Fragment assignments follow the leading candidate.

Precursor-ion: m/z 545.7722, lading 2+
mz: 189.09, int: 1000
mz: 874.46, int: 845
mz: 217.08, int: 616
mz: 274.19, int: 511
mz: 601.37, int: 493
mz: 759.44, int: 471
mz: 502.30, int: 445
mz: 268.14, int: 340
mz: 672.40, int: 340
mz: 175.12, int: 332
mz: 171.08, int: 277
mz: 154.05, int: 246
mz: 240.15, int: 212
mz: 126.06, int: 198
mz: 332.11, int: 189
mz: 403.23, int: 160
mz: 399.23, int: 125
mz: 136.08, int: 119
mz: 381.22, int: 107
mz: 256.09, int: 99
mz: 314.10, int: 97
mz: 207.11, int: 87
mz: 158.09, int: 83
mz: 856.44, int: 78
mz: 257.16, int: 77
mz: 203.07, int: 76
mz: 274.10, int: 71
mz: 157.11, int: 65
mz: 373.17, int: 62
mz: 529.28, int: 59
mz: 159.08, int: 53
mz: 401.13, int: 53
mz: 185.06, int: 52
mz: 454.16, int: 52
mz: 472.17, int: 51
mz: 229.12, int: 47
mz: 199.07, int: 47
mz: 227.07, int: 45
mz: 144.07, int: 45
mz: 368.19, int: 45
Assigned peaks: 175.12 y1 +R, 274.19 y2 +V, 403.23 y3 +E, 502.30 y4 +V, 601.37 y5 +V, 672.40 y6 +A, 759.44 y7 +S, 874.46 y8 +D, 217.08 b2 +SE, 332.11 b3 +D, 157.11 y1-H2O, 158.09 y1-NH3, 257.16 y2-NH3, 856.44 y8-H2O, 199.07 b2-H2O, 314.10 b3-H2O, 401.13 b4-H2O, 472.17 b5-H2O, 189.09 a2, 159.08 int SA, 185.06 int DS-H2O, 203.07 int DS, 229.12 int VE, 256.09 int DSA-H2O, 274.10 int DSA, 373.17 int DSAV
First choice: SEDSAVVEVR
Confidence in the match: secure
PTMs: none; Molecular formula: C44H75N13O19; Error: -0.3 ppm; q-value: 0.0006; Taxon: Salpingoeca rosetta; Measured neutral mass: 1089.530 Da; Residues whose order the peaks leave open: S1-E2

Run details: Proteins were subjected to digestion with trypsin.